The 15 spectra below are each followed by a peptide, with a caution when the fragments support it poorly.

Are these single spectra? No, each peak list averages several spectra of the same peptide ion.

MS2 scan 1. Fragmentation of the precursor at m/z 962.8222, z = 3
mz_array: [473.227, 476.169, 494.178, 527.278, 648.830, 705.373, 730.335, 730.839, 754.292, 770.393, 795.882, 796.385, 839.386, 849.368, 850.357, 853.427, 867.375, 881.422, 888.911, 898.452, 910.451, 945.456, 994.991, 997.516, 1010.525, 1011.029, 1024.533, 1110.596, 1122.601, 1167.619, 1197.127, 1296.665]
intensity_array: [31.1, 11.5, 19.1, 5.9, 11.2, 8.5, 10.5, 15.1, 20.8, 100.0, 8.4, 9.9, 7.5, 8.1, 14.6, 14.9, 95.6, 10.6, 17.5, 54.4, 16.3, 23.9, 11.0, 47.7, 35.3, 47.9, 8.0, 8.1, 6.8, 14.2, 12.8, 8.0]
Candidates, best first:
* DYTNPYLPVNQTAIEGIVQPTVGPDGK: 90%
Annotation: 473.227 (y5), 770.393 (y8), 898.452 (y9), 997.516 (y10), 1110.596 (y11), 1167.619 (y12), 1296.665 (y13), 648.830 (y13 2+), 705.373 (y14 2+), 1010.525 (y20 2+), 1197.127 (y23 2+), 494.178 (b4), 754.292 (b6), 867.375 (b7), 881.422 (y9-NH3), 476.169 (b4-H2O), 849.368 (b7-H2O), 850.357 (b7-NH3), 839.386 (a7), 1011.029 (y20 2+ isotope)

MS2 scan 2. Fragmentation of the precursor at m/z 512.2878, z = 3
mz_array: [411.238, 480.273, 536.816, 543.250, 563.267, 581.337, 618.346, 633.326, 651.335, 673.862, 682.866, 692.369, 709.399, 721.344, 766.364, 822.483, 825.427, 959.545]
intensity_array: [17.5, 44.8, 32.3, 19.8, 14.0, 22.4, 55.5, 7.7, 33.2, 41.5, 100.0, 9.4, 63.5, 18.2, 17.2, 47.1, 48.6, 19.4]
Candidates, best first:
* GLEYIHLQGIVHR: 99%
Annotation: 411.238 (y3), 581.337 (y5), 709.399 (y6), 822.483 (y7), 959.545 (y8), 480.273 (y8 2+), 536.816 (y9 2+), 618.346 (y10 2+), 682.866 (y11 2+), 692.369 (y6-NH3), 673.862 (y11-H2O 2+), 543.250 (int(EYIH))

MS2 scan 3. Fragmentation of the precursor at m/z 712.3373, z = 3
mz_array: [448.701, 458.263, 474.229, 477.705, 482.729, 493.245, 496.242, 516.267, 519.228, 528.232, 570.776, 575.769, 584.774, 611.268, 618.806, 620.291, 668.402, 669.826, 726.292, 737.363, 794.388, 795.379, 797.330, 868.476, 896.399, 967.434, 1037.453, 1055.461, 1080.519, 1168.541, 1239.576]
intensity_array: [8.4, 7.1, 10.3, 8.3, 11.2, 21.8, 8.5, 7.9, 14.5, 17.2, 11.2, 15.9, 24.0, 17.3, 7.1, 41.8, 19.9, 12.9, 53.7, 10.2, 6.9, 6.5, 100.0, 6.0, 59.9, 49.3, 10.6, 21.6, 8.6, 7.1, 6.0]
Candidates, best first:
* GGHIQPFGC[Carbamidomethyl]TLAVADDSSFR: 99%
Annotation: 496.242 (y4), 611.268 (y5), 726.292 (y6), 797.330 (y7), 896.399 (y8), 448.701 (y8 2+), 967.434 (y9), 1080.519 (y10), 493.245 (b5), 737.363 (b7), 794.388 (b8), 477.705 (b9 2+), 1055.461 (b10), 528.232 (b10 2+), 1168.541 (b11), 584.774 (b11 2+), 1239.576 (b12), 620.291 (b12 2+), 669.826 (b13 2+), 1037.453 (b10-H2O), 519.228 (b10-H2O 2+), 575.769 (b11-H2O 2+), 795.379 (b8 isotope)

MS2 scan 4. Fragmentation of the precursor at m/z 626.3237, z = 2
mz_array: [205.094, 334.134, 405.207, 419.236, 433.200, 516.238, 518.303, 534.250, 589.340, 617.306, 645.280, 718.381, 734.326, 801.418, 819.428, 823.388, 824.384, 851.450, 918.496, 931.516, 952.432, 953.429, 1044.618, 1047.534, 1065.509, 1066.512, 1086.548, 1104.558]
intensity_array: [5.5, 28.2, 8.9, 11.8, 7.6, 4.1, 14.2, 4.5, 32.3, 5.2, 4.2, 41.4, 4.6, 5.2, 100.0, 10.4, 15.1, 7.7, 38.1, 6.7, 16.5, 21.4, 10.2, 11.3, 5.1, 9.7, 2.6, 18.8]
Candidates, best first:
* FGEVTEAVIMR: 99%
Annotation: 419.236 (y3), 518.303 (y4), 589.340 (y5), 718.381 (y6), 819.428 (y7), 918.496 (y8), 1047.534 (y9), 1104.558 (y10), 205.094 (b2), 334.134 (b3), 433.200 (b4), 534.250 (b5), 734.326 (b7), 801.418 (y7-H2O), 1086.548 (y10-H2O), 516.238 (b5-H2O), 645.280 (b6-H2O), 405.207 (a4), 617.306 (precursor-H2O 2+)

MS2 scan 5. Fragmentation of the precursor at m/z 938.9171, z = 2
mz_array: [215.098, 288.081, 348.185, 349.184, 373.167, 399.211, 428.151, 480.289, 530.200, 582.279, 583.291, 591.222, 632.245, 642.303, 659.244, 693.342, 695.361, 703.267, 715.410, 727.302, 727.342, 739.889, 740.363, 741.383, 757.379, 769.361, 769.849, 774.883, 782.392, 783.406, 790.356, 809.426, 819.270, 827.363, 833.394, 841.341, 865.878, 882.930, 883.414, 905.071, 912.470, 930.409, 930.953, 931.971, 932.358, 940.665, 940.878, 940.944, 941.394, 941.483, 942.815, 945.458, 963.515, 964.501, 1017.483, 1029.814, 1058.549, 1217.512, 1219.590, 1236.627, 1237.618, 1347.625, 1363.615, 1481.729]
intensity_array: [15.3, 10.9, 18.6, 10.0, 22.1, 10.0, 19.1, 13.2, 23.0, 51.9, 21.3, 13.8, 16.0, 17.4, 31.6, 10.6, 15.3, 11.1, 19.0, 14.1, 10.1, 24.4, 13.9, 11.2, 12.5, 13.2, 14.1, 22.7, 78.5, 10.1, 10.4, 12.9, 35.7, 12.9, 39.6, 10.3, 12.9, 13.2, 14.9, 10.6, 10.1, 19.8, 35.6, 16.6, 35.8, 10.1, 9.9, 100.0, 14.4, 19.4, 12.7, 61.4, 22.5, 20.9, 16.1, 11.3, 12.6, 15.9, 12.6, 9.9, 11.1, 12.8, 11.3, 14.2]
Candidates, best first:
* GDDIEEC[Carbamidomethyl]IYSISFSNK: 99%
Annotation: 348.185 (y3), 582.279 (y5), 695.361 (y6), 782.392 (y7), 945.458 (y8), 1058.549 (y9), 1347.625 (y11), 288.081 (b3), 530.200 (b5), 659.244 (b6), 819.270 (b7), 932.358 (b8), 930.409 (precursor-NH3 2+), 349.184 (y3 isotope), 583.291 (y5 isotope), 783.406 (y7 isotope)

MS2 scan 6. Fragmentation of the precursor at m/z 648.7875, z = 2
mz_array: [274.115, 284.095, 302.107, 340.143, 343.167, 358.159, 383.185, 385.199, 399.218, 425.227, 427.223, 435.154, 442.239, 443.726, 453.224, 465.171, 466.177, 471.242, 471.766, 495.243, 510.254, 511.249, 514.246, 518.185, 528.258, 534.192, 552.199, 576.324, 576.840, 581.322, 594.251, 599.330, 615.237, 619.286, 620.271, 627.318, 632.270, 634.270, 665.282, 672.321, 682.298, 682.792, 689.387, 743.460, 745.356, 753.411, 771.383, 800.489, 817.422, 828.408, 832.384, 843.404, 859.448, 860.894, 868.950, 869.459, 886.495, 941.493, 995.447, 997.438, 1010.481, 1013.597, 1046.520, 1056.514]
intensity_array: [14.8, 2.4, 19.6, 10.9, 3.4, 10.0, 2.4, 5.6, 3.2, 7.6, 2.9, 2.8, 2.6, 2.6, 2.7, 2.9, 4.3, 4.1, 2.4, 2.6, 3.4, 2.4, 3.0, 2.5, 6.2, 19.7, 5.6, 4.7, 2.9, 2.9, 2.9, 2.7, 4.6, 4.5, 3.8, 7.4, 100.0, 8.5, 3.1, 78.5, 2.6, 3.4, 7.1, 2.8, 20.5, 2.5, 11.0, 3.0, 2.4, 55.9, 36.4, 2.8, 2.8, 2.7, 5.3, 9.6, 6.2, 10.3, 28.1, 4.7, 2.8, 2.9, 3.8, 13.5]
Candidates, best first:
* DWYSIPAEC[Carbamidomethyl]R: 90%
Annotation: 632.270 (y5), 745.356 (y6), 832.384 (y7), 995.447 (y8), 302.107 (b2), 465.171 (b3), 552.199 (b4), 665.282 (b5), 615.237 (y5-NH3), 284.095 (b2-H2O), 534.192 (b4-H2O), 274.115 (a2)

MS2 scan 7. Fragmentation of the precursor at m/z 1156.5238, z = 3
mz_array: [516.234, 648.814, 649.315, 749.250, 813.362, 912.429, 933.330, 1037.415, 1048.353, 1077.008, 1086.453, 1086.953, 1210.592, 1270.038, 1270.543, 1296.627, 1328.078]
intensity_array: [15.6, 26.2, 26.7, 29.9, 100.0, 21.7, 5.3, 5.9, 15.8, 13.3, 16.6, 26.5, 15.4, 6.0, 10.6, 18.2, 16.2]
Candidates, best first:
* GSSTEDGDPSDPAVGSEQIQDVPTSVVPAEPEDR: 60%
Annotation: 516.234 (y4), 813.362 (y7), 912.429 (y8), 1296.627 (y12), 648.814 (y12 2+), 1077.008 (y20 2+), 1210.592 (y23 2+), 749.250 (b8), 933.330 (b10), 1048.353 (b11), 649.315 (y12 2+ isotope)

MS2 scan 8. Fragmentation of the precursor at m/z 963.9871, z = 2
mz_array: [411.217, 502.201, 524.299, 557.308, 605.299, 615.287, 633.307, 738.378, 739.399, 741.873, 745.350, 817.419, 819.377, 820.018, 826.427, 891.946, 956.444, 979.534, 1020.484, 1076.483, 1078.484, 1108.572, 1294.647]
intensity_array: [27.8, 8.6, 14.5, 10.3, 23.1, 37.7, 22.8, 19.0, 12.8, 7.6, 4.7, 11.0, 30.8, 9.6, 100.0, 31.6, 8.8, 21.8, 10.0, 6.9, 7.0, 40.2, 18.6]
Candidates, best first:
* GSMPFLWEQIVDLTYK: 99%
Annotation: 411.217 (y3), 524.299 (y4), 979.534 (y8), 1108.572 (y9), 1294.647 (y10), 826.427 (y13 2+), 891.946 (y14 2+), 633.307 (b6), 819.377 (b7), 1076.483 (b9), 817.419 (y13-H2O 2+), 502.201 (b5-H2O), 615.287 (b6-H2O), 605.299 (a6)

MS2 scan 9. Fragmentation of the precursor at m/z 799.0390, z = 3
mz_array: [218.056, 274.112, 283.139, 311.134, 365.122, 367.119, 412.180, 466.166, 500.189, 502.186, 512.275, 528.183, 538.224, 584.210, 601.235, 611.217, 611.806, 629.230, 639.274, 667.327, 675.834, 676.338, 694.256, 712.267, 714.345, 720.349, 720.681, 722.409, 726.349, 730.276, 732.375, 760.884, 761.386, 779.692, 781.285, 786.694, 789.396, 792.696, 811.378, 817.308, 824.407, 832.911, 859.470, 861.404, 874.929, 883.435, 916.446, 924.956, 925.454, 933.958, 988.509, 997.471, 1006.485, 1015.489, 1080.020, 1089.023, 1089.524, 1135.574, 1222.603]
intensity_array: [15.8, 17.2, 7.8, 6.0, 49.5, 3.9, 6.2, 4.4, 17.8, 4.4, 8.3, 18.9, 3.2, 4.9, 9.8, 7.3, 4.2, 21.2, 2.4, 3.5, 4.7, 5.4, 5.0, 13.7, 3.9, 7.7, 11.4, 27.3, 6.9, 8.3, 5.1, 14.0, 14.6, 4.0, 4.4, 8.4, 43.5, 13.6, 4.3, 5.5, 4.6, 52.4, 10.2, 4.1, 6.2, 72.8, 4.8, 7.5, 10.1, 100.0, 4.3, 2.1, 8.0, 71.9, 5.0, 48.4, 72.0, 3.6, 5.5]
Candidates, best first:
* GC[Carbamidomethyl]FYTTSGGLQ[Deamidated]SFEHPLHEVK: 99%
Annotation: 512.275 (y4), 722.409 (y6), 859.470 (y7), 988.509 (y8), 1135.574 (y9), 1222.603 (y10), 611.806 (y10 2+), 1089.524 (y19 2+), 218.056 (b2), 365.122 (b3), 528.183 (b4), 629.230 (b5), 730.276 (b6), 817.308 (b7), 667.327 (y11-H2O 2+), 874.929 (y16-H2O 2+), 611.217 (b5-H2O), 712.267 (b6-H2O), 500.189 (a4), 601.235 (a5), 412.180 (int(FYT))

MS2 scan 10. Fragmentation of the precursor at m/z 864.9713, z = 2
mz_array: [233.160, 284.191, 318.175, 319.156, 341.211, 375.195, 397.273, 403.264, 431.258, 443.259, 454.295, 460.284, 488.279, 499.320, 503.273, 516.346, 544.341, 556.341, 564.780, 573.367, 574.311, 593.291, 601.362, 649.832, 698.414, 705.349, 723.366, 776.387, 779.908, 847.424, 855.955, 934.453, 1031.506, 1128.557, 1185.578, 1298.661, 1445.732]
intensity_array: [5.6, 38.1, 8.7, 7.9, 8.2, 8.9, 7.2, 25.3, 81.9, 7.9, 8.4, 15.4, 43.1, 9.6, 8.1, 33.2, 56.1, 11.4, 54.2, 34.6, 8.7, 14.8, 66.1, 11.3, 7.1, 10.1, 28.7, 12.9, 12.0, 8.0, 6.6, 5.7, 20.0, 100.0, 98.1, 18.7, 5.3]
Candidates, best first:
* GIIFLGPPSAAMAALGDK: 99%
Annotation: 319.156 (y3), 503.273 (y5), 574.311 (y6), 705.349 (y7), 776.387 (y8), 847.424 (y9), 934.453 (y10), 1031.506 (y11), 1128.557 (y12), 564.780 (y12 2+), 1185.578 (y13), 593.291 (y13 2+), 1298.661 (y14), 649.832 (y14 2+), 1445.732 (y15), 723.366 (y15 2+), 779.908 (y16 2+), 284.191 (b3), 431.258 (b4), 544.341 (b5), 601.362 (b6), 698.414 (b7), 403.264 (a4), 516.346 (a5), 573.367 (a6), 855.955 (precursor-H2O 2+), 318.175 (int(FLG))

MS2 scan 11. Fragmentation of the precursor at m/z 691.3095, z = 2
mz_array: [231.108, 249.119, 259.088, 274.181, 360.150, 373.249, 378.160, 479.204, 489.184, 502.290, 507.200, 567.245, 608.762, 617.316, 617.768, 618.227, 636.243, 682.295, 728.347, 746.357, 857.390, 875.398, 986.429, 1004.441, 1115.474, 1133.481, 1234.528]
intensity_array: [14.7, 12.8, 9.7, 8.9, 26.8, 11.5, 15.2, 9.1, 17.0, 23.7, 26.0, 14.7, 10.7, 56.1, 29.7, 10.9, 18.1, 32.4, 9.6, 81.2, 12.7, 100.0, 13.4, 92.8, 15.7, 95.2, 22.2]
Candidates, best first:
* FTEEEEDEVVR: 99%
Annotation: 274.181 (y2), 373.249 (y3), 502.290 (y4), 617.316 (y5), 746.357 (y6), 875.398 (y7), 1004.441 (y8), 1133.481 (y9), 567.245 (y9 2+), 1234.528 (y10), 617.768 (y10 2+), 249.119 (b2), 378.160 (b3), 507.200 (b4), 636.243 (b5), 728.347 (y6-H2O), 857.390 (y7-H2O), 986.429 (y8-H2O), 1115.474 (y9-H2O), 608.762 (y10-H2O 2+), 231.108 (b2-H2O), 360.150 (b3-H2O), 489.184 (b4-H2O), 618.227 (b5-H2O), 479.204 (a4), 682.295 (precursor-H2O 2+), 259.088 (int(EE))

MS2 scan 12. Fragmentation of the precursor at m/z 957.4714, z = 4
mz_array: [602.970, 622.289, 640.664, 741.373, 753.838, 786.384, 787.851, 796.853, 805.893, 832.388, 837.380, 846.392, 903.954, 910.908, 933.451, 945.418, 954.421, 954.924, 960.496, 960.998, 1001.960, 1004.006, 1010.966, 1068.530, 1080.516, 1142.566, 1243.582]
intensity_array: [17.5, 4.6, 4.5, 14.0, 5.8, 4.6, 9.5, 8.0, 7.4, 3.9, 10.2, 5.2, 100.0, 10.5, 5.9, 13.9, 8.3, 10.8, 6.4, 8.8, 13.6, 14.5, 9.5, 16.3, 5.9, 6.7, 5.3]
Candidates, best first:
* FHPLYQFFYFDSVESLPVEPLEPSDLKPENSR: 90%
Annotation: 1142.566 (y10), 741.373 (y13 2+), 805.893 (y14 2+), 903.954 (y16 2+), 602.970 (y16 3+), 960.496 (y17 2+), 640.664 (y17 3+), 1004.006 (y18 2+), 1068.530 (y19 2+), 786.384 (b6), 933.451 (b7), 1080.516 (b8), 1243.582 (b9), 622.289 (b9 2+), 796.853 (b12 2+), 846.392 (b13 2+), 910.908 (b14 2+), 954.421 (b15 2+), 1010.966 (b16 2+), 787.851 (b12-H2O 2+), 837.380 (b13-H2O 2+), 945.418 (b15-H2O 2+), 1001.960 (b16-H2O 2+), 954.924 (b15 2+ isotope), 960.998 (y17 2+ isotope)

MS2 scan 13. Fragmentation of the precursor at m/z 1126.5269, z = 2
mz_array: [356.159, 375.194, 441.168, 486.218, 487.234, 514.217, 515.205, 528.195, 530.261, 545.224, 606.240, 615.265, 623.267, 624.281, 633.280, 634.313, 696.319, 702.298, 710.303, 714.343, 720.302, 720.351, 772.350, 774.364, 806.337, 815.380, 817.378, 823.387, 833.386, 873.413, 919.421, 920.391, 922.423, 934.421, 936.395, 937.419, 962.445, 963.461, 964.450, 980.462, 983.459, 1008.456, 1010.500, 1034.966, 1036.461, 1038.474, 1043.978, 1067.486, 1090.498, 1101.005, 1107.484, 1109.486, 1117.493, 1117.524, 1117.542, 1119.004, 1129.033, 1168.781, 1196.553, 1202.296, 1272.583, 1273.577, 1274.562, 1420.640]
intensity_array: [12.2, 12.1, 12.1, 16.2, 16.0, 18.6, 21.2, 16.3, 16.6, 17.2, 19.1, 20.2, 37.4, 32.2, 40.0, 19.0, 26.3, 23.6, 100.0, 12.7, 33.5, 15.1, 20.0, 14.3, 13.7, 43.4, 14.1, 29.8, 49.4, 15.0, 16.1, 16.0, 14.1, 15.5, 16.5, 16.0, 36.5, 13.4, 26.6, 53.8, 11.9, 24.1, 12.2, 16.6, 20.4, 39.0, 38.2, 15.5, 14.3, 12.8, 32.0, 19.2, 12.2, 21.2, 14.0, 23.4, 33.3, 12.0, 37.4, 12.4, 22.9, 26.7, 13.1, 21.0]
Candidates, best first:
* GQTSSATSLFSFTNLSSGQNAF: 90%
Annotation: 623.267 (y6), 710.303 (y7), 823.387 (y8), 937.419 (y9), 1038.474 (y10), 1272.583 (y12), 633.280 (b7), 720.302 (b8), 833.386 (b9), 980.462 (b10), 1067.486 (b11), 606.240 (y6-NH3), 806.337 (y8-NH3), 919.421 (y9-H2O), 920.391 (y9-NH3), 356.159 (b4-H2O), 514.217 (b6-H2O), 515.205 (b6-NH3), 615.265 (b7-H2O), 702.298 (b8-H2O), 815.380 (b9-H2O), 962.445 (b10-H2O), 963.461 (b10-NH3), 1196.553 (b12-H2O), 1117.524 (precursor-H2O 2+), 1273.577 (y12 isotope), 1274.562 (y12 2nd isotope)

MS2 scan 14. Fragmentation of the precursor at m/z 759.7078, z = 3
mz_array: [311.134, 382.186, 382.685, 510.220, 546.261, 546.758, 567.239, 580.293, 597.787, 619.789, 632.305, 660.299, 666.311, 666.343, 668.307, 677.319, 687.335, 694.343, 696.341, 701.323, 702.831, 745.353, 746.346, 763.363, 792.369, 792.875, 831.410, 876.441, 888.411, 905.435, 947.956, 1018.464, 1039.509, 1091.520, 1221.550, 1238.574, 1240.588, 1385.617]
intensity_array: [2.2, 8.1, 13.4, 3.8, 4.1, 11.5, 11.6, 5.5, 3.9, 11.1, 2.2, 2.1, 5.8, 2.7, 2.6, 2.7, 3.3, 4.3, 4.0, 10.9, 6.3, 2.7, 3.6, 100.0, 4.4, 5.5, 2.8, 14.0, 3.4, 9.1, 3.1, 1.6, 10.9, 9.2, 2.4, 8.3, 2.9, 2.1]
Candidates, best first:
* GPQTPVNPNWFYLPVGYN[Deamidated]GR: 99%
Annotation: 510.220 (y4), 567.239 (y5), 666.311 (y6), 763.363 (y7), 382.186 (y7 2+), 876.441 (y8), 1039.509 (y9), 792.369 (y13 2+), 580.293 (b6), 694.343 (b7), 905.435 (b9), 1091.520 (b10), 1238.574 (b11), 746.346 (y7-NH3), 677.319 (b7-NH3), 888.411 (b9-NH3), 1221.550 (b11-NH3), 666.343 (a7), 311.134 (int(FY)), 792.875 (y13 2+ isotope)

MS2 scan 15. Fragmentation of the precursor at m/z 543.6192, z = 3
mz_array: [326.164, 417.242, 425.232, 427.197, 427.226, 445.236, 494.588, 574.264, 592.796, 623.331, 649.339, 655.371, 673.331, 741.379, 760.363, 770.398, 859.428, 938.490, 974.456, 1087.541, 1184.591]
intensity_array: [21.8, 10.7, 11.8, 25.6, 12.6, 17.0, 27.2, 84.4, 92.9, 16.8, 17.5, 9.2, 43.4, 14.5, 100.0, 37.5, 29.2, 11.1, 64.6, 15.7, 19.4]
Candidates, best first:
* FPSLPIDVSVFHDR: 99%
Annotation: 427.197 (y3), 574.264 (y4), 673.331 (y5), 760.363 (y6), 859.428 (y7), 974.456 (y8), 1087.541 (y9), 1184.591 (y10), 592.796 (y10 2+), 649.339 (y11 2+), 741.379 (y13 2+), 494.588 (y13 3+), 445.236 (b4), 655.371 (b6), 770.398 (b7), 427.226 (b4-H2O), 938.490 (b9-H2O), 417.242 (a4), 326.164 (int(PID)), 425.232 (int(PIDV)), 623.331 (int(PSLPID))

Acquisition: This one is from Zea mays. Frag. method: CID.